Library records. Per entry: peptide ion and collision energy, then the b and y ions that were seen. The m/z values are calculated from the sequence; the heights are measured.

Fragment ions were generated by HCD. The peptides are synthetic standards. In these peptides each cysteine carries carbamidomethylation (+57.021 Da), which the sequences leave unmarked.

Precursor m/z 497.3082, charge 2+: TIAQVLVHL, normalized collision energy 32
132.102, 9.0 "y1"
215.139, 55.0 "b2"
269.161, 100.0 "y2"
286.176, 4.0 "b3"
368.229, 25.0 "y3"
414.235, 3.0 "b4"
481.313, 23.0 "y4"
580.382, 28.0 "y5"
708.440, 10.0 "y6"
779.477, 82.0 "y7"

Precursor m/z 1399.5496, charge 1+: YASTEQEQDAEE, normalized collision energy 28
463.167, 14.0 "y4"
552.230, 36.0 "b5"
591.226, 38.0 "y5"
680.289, 54.0 "b6"
720.268, 27.0 "y6"
809.331, 77.0 "b7"
848.327, 40.0 "y7"
937.390, 54.0 "b8"
1052.417, 100.0 "b9"
1123.454, 51.0 "b10"
1252.496, 52.0 "b11"

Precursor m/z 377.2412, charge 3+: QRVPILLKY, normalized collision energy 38
143.087, 2.0 "b2^2"
182.081, 2.0 "y1"
192.621, 6.0 "b3^2"
241.148, 3.0 "b4^2"
285.167, 50.0 "b2"
310.176, 34.0 "y2"
384.235, 100.0 "b3"
423.260, 6.0 "y3"
481.288, 4.0 "b4"
536.344, 3.0 "y4"
594.372, 7.0 "b5"

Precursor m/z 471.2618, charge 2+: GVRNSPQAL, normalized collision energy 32
132.102, 51.0 "y1"
157.097, 34.0 "b2"
203.139, 49.0 "y2"
306.167, 40.0 "b6^2"
313.198, 6.0 "b3"
370.196, 23.0 "b7^2"
405.714, 16.0 "b8^2"
427.241, 8.0 "b4"
428.250, 7.0 "y4"
514.273, 67.0 "b5"
515.282, 12.0 "y5"
611.326, 5.0 "b6"
739.385, 100.0 "b7"
785.426, 86.0 "y7"
810.422, 24.0 "b8"

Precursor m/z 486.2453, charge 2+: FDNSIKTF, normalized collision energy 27
166.086, 100.0 "y1"
263.103, 93.0 "b2"
267.134, 29.0 "y2"
355.198, 8.0 "y6^2"
377.146, 11.0 "b3"
395.229, 54.0 "y3"
403.706, 7.0 "b7^2"
464.178, 8.0 "b4"
508.313, 22.0 "y4"
577.262, 8.0 "b5"
595.345, 31.0 "y5"
709.388, 95.0 "y6"
806.404, 35.0 "b7"
824.415, 93.0 "y7"

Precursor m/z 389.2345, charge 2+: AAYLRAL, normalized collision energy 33
132.102, 3.0 "y1"
143.081, 16.0 "b2"
203.139, 1.0 "y2"
306.145, 1.0 "b3"
318.197, 3.0 "y5^2"
359.240, 27.0 "y3"
472.324, 69.0 "y4"
575.330, 3.0 "b5"
635.388, 100.0 "y5"
706.425, 30.0 "y6"

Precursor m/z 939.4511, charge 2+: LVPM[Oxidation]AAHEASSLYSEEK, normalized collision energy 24
213.160, 1.0 "b2"
276.155, 1.0 "y2"
492.230, 2.0 "y4"
599.322, 1.0 "b6"
655.293, 1.0 "y5"
736.381, 1.0 "b7"
801.877, 5.0 "b15^2"
833.375, 100.0 "y15^2"
882.909, 2.0 "y16^2"
942.441, 1.0 "y8"
1013.479, 2.0 "y9"
1142.521, 2.0 "y10"
1279.580, 3.0 "y11"
1350.617, 2.0 "y12"
1665.742, 2.0 "y15"

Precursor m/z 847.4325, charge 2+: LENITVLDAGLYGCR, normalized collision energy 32
175.119, 18.0 "y1"
243.134, 45.0 "b2"
357.177, 75.0 "b3"
392.171, 8.0 "y3"
470.261, 8.0 "b4"
555.234, 16.0 "y4"
670.377, 7.0 "b6"
725.340, 27.0 "y6"
796.377, 68.0 "y7"
911.404, 53.0 "y8"
1024.488, 100.0 "y9"
1123.556, 42.0 "y10"
1224.604, 86.0 "y11"
1337.688, 11.0 "y12"
1451.731, 8.0 "y13"

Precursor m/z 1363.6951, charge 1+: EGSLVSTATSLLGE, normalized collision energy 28
205.082, 4.2 "y2"
274.103, 14.6 "b3"
318.166, 14.6 "y3"
387.187, 37.5 "b4"
431.250, 12.5 "y4"
486.256, 85.4 "b5"
518.282, 10.4 "y5"
573.288, 39.6 "b6"
619.330, 20.8 "y6"
690.367, 22.9 "y7"
745.373, 100.0 "b8"
791.415, 16.7 "y8"
846.420, 81.2 "b9"
878.447, 29.2 "y9"
933.452, 45.8 "b10"
977.515, 8.3 "y10"
1046.536, 58.3 "b11"
1159.620, 58.3 "b12"
1216.642, 14.6 "b13"

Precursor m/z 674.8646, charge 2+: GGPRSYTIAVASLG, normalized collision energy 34
189.123, 18.0 "y2"
276.155, 3.0 "y3"
347.193, 1.0 "y4"
360.177, 3.0 "b7^2"
368.204, 2.0 "b4"
416.719, 15.0 "b8^2"
452.238, 41.0 "b9^2"
501.772, 10.0 "b10^2"
537.291, 2.0 "b11^2"
618.299, 3.0 "b6"
719.347, 15.0 "b7"
832.431, 31.0 "b8"
903.468, 100.0 "b9"
1002.537, 21.0 "b10"
1073.574, 14.0 "b11"
1160.606, 14.0 "b12"